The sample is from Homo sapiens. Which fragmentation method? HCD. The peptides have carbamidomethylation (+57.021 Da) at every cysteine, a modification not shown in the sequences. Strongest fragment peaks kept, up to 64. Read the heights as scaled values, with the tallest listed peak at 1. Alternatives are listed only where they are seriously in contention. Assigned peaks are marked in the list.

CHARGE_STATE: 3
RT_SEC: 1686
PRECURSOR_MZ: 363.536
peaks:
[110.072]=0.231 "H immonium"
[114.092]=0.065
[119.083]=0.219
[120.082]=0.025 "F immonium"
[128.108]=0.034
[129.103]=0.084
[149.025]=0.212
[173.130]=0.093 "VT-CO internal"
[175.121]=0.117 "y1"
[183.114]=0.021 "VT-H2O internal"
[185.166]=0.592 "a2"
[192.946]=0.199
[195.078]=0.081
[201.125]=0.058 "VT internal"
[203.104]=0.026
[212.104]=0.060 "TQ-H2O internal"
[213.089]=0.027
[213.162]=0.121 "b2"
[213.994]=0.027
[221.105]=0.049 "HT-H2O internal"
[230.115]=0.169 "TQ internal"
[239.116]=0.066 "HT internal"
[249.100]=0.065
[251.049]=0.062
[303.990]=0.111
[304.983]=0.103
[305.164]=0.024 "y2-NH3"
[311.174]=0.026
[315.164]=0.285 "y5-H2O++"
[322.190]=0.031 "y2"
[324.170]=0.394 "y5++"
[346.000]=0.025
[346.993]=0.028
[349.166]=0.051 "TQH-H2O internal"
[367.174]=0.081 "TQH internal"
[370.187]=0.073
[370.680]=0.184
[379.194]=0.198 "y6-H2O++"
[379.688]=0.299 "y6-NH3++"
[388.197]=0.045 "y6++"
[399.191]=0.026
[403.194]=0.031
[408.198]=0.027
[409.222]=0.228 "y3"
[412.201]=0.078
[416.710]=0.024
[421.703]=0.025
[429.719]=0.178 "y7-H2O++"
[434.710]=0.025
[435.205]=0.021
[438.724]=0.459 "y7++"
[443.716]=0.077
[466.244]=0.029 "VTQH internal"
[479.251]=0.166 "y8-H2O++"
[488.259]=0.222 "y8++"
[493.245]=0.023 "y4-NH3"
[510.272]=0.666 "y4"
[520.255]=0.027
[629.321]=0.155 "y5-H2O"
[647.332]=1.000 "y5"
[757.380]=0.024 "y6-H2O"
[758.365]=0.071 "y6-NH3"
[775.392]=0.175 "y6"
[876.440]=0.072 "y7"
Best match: IVTQHTSFR, near certain, 99%
Share of listed intensity explained: 76%
Backbone bonds with an ion: 8 of 8
Protein's organism: Homo sapiens